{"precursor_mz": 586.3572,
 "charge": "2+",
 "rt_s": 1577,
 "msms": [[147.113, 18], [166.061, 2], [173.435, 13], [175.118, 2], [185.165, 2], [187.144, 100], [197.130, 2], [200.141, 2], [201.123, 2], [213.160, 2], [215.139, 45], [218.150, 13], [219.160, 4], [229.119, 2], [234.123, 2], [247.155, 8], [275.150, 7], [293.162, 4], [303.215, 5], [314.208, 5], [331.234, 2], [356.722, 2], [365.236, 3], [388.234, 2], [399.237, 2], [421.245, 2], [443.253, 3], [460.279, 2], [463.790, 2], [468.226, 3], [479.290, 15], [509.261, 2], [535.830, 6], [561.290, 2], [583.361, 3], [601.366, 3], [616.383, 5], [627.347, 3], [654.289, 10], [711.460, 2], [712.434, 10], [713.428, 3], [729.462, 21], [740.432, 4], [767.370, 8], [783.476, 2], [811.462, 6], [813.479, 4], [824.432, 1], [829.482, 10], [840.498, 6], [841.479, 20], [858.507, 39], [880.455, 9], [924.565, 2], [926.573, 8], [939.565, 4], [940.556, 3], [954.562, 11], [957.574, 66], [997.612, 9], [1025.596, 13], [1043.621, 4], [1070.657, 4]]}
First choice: TLVELREIAK
Confidence: very strong, 99%
Elemental formula: C52H94N14O16
Theoretical neutral mass: 1170.6972 Da
Matched intensity: 78%
Bond coverage: 9 of 9
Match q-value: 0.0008
Neutral mass: 1170.700 Da
Order taken from the database: none
Identified fragments: 187.14 a2, 957.57 y8, 215.14 b2, 858.51 y7, 729.46 y6, 841.48 b7, 147.11 y1, 479.29 y8++, 1025.60 b9, 218.15 y2, 954.56 b8, 712.43 b6, 997.61 a9, 926.57 a8, 840.50 y7-H2O, 535.83 y9++, 314.21 b3, 616.38 y5, 939.57 y8-H2O, 1070.66 y9, 813.48 a7, 940.56 y8-NH3, 365.24 y6++, 443.25 b4, 201.12 y2-NH3, 185.17 internal LV-CO, 331.23 y3, 200.14 y2-H2O, 213.16 internal LV, 229.12 internal VE, 421.25 b7++, 460.28 y4, 356.72 b6++, 197.13 b2-H2O, 399.24 internal ELR, 711.46 y6-H2O

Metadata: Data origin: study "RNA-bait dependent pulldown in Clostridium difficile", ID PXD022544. Source species: Clostridioides difficile 630. The sample: strain: 630; material: cell lysate; extract: RNA-bait pull-down eluate (streptavidin beads). Digest: trypsin. Instrument: Orbitrap Fusion, HCD.